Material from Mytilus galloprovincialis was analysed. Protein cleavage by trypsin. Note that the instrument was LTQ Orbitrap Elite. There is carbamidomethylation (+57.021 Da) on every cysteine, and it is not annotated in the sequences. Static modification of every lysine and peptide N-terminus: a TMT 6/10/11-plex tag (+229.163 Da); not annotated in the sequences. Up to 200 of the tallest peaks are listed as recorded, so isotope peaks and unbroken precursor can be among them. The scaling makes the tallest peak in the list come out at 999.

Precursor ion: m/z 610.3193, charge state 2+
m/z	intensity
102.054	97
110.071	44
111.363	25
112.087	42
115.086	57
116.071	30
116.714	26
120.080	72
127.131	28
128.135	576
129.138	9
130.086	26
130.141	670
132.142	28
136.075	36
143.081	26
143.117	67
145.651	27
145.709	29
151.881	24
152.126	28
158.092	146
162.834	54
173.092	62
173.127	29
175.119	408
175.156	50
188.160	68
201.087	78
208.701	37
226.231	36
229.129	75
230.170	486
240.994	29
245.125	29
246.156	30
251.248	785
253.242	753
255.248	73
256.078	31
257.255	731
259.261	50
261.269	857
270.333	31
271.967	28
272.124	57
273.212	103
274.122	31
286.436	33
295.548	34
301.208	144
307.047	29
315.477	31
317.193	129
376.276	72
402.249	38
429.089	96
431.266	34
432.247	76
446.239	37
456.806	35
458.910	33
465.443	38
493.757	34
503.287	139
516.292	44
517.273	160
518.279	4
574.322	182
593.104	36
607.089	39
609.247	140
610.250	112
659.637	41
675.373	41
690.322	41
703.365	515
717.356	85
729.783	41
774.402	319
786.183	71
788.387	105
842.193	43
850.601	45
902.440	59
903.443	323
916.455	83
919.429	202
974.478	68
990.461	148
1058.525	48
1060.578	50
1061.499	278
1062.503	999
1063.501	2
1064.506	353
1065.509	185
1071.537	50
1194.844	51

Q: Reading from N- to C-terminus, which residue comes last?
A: R, arginine.

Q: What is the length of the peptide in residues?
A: 10 residues.

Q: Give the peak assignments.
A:
175.119 y_1
246.156 y_2
317.193 y_3
446.239 y_4
517.273 y_5
717.356 y_7
788.387 y_8
919.429 y_9
301.208 b_1
432.247 b_2
503.287 b_3
574.322 b_4
703.365 b_5
774.402 b_6
903.443 b_7
974.478 b_8
158.092 y_1-NH3
229.129 y_2-NH3
273.212 a_1
675.373 a_5
272.124 internal AAE
274.122 internal MAA
102.054 immonium E
112.087 immonium R-NH3
230.170 cleaved tag
127.131 reporter ion
128.135 reporter ion
129.138 reporter ion
130.141 reporter ion
518.279 y_5 isotope

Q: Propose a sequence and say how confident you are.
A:
  AMAAEAEAAR	99%

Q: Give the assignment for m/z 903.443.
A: You are looking at b_7 at m/z 903.443, which corresponds to the first 7 residues (AMAAEAE), charge 1+.